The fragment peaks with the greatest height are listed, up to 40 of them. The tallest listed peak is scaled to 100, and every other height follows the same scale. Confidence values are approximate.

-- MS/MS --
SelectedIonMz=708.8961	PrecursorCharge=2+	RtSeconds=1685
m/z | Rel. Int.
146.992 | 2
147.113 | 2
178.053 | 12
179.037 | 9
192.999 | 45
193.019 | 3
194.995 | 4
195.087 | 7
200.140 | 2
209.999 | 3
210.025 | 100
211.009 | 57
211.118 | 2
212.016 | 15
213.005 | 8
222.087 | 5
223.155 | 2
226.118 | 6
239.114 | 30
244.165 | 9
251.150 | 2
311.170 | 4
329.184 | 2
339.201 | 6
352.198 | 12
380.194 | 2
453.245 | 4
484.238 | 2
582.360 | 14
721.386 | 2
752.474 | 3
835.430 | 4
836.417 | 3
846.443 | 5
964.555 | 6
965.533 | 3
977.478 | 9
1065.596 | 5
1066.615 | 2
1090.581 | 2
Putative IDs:
* THITPDAVPQLPK | almost certain, 99%
Modified residues: none; Elemental formula: C64H105N17O19; Error: +0.3 ppm; Precursor neutral mass: 1415.778 Da; Termini: one end was not made by the enzyme
Matched peaks:
b2	239.114
y5	582.360
b3	352.198
y2	244.165
y9	964.555
int. PQL	339.201
y10	1065.596
b8	835.430
b4	453.245
a2	211.118
y1	147.113

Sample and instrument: The sample: organism: Plasmodium falciparum. Protein cleavage by trypsin. Tandem mass spectra were obtained by HCD.